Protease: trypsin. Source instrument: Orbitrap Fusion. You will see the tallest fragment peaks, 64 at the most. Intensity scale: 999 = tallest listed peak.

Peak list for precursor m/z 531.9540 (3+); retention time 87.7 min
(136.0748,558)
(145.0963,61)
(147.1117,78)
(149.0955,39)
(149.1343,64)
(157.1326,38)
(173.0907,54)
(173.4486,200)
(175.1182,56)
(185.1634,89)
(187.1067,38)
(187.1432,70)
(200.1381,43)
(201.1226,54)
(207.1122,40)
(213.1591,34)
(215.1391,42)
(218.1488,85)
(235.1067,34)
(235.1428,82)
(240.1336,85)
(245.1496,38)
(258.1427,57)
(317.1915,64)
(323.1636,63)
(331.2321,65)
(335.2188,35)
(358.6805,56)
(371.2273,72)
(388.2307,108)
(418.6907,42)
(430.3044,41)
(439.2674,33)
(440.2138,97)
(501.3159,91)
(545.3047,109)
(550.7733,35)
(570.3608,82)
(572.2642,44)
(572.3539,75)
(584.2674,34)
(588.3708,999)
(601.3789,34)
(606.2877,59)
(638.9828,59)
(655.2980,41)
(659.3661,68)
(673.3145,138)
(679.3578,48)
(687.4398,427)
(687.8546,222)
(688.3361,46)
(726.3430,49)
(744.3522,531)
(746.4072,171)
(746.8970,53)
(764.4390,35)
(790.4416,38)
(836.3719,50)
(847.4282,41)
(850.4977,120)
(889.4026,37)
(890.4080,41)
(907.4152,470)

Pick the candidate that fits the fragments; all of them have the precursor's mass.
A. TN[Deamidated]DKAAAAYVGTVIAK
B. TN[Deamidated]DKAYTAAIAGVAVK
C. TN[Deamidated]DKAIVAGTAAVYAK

TN[Deamidated]DKAAAAYVGTVIAK, option A. Counting the matched b and y ions gives 11 for A, 2 for B and 3 for C.

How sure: probable
Fragment assignments: imm Y (136.07); y1 (147.11); int VI-CO (185.16); y2-H2O (200.14); y2-NH3 (201.12); int AY-CO (207.11); int VI (213.16); y2 (218.15); int AY (235.11); int VGT-H2O (240.13); int VGT (258.14); y3 (331.23); y7-H2O(2+) (335.22); int GTVI (371.23); y4 (430.30); y6-H2O (570.36); b6-H2O (584.27); y6 (588.37); b7-H2O (655.30); b7 (673.31); y7 (687.44); b8-H2O (726.34); b8 (744.35); y15(2+) (746.90); y8 (850.50); b9-H2O (889.40); b9-H2O 13C (890.41); b9 (907.42)